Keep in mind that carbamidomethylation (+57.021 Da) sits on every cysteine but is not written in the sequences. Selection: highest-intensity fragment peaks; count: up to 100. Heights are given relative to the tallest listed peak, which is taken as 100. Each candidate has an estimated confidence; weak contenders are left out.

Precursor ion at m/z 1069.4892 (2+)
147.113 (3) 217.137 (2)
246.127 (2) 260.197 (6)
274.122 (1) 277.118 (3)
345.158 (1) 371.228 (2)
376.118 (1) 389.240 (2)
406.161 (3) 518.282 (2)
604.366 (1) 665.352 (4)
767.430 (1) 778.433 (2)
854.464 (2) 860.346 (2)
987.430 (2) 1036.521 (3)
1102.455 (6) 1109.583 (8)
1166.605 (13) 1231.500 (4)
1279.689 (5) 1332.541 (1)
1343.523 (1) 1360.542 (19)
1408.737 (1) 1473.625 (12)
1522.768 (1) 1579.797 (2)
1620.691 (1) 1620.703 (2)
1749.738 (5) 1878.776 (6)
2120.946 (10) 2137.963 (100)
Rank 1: CLANNREEDEEIFEELK (very high, 99%)
Modifications: only the fixed ones; Monoisotopic mass: 2136.9634 Da; Bonds covered: 11 of 16; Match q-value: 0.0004
Peak assignments:
| m/z | ion |
|---|---|
| 2137.963 | precursor |
| 1360.542 | b11 |
| 1473.625 | b12 |
| 1878.776 | b15 |
| 1102.455 | b9 |
| 260.197 | y2 |
| 1749.738 | b14 |
| 665.352 | y5 |
| 1231.500 | b10 |
| 1036.521 | y8 |
| 147.113 | y1 |
| 406.161 | internal FEE |
| 371.228 | y3-18 |
| 389.240 | y3 |
| 246.127 | a2 |
| 518.282 | y4 |
| 987.430 | b8 |
| 778.433 | y6 |
| 1343.523 | b11-17 |
| 1332.541 | a11 |
| 1620.691 | b13 |
| 274.122 | b2 |
| 345.158 | b3 |

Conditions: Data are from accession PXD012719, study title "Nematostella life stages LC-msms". The sample material stems from Nematostella vectensis. The peptides result from digestion with trypsin. Instrument for these spectra: Q Exactive. These are deconvoluted peaks, so an ion of higher charge, the precursor included, can appear at its 1+ m/z.